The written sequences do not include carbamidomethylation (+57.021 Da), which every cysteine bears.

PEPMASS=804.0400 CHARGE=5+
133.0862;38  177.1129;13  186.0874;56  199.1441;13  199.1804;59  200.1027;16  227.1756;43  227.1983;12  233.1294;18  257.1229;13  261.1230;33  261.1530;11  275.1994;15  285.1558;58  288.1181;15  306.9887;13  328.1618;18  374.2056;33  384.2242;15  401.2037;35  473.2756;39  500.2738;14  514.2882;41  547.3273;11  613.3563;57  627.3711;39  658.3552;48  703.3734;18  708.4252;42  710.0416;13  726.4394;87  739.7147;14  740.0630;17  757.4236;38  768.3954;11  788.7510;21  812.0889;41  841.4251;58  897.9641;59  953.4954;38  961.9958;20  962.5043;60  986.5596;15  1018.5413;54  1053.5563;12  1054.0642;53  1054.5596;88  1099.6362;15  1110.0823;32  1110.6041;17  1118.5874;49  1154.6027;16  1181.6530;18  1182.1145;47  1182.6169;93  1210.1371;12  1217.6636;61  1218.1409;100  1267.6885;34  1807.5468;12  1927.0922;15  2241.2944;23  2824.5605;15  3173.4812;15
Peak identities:
y2 +NK: 261.1530
y10: 1110.6041
y11 +A: 1181.6530
y13^2+ +SH: 703.3734
y15^2+ +FE: 841.4251
y16^2+ +L: 897.9641
y17^2+ +Q: 961.9958
y18^2+ +L: 1018.5413
y19^2+ +A: 1054.0642
y20^2+ +Q(deam): 1118.5874
y22^2+ +GA: 1182.6169
y22^3+: 788.7510
y23^2+ +A: 1218.1409
b2 +IL: 227.1756
b5 +TDA: 514.2882
b6 +L: 627.3711
b7 +V: 726.4394
b9 +PY: 986.5596
b10 +L: 1099.6362
y17-NH3^2+: 953.4954
y20-NH3^2+: 1110.0823
b7-H2O: 708.4252
a2: 199.1804
int GQ: 186.0874
int VV: 199.1441
int AGA: 200.1027
int PY-CO: 233.1294
int PY: 261.1230
int VGQ: 285.1558
int TDA: 288.1181
int PYL: 374.2056
int VGQV: 384.2242
int LTDA: 401.2037
int LVPY: 473.2756
int PYLVGQ: 658.3552
y19^2+ M+1: 1054.5596
Hits:
- ILTDALVPYLVGQVVAGAQ(deam)ALQLFESHAGHLGPQLFNK [0.85]
Elemental formula: C186H291N47O52
Mass error: +1.6 ppm
Matched intensity: 69%
Source protein: Uroporphyrinogen decarboxylase (UROD, P06132)
Location: 194-231
Protein's organism: Homo sapiens
Observed mass: 4015.164 Da

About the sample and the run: The sample is from Homo sapiens. Peptides were produced with trypsin as the protease. The experiment used HCD for fragmentation.